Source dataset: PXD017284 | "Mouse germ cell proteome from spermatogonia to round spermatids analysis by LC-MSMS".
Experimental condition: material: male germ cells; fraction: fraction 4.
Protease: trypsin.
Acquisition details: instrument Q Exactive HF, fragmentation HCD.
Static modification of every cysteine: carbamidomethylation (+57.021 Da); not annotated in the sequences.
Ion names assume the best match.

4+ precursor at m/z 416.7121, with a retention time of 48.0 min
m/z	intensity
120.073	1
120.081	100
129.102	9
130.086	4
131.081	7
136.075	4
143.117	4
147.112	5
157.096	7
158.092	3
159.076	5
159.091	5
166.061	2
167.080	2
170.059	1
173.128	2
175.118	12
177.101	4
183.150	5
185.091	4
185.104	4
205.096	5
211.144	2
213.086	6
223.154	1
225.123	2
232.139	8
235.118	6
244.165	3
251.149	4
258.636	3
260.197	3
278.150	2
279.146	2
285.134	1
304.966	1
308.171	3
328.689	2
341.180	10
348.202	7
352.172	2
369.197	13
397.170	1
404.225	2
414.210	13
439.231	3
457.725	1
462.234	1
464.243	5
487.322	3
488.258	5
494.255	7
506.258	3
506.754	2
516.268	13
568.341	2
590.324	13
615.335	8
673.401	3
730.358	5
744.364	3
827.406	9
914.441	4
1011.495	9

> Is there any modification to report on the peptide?
Nope.

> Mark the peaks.
y1 at 175.118; y2 at 232.139; y3 at 369.197; y3++ at 185.104; y4 at 516.268; y4++ at 258.636; y5 at 615.335; y5++ at 308.171; y6 at 730.358; y7 at 827.406; y7++ at 414.210; y8 at 914.441; y8++ at 457.725; y9 at 1011.495; y9++ at 506.258; b2 at 205.096; y1-NH3 at 158.092; y3-NH3 at 352.172; a2 at 177.101; a3 at 278.150; GT-CO internal at 131.081; PS-CO internal at 157.096; GT internal at 159.076; PS-H2O internal at 167.080; PL-CO internal at 183.150; PS internal at 185.091; PL internal at 211.144; PD internal at 213.086; LH-CO internal at 223.154; HP internal at 235.118; LH internal at 251.149; FH internal at 285.134; PLH internal at 348.202; PSPD internal at 397.170; F immonium at 120.081

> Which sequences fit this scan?
FGTPLHPSPDVFHGR
Certainty: 99%